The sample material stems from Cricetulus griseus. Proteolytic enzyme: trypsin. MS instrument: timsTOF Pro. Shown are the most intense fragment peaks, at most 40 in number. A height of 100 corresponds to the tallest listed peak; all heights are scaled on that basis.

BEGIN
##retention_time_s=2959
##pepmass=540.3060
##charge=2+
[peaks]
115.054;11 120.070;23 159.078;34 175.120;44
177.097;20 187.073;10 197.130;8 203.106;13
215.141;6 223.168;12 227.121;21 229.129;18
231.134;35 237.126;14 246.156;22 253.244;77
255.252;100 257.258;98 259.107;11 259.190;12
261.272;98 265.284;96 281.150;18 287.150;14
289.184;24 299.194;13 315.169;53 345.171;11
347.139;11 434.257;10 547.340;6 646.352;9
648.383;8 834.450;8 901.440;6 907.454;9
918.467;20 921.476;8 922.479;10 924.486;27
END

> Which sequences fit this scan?
1. (tmtpro)-ELTADAR	98%

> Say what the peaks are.
y1 (175.120); y2 (246.156); y6 (646.352); b1 (434.257); b2 (547.340); b3 (648.383); b5 (834.450); y2-NH3 (229.129); y6-NH3^2 (315.169)

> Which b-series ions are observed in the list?
b1, b2, b3 and b5.

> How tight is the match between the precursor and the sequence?
Taking 540.3044 as the calculated m/z, the error equals +2.9 ppm.

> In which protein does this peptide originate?
LIM and senescent cell antigen-like-containing domain protein (Lims1, A0A8C2MBA3), residues 229 to 235 (not unique: other genes encoding it, 2).

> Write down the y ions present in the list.
y1, y2 and y6.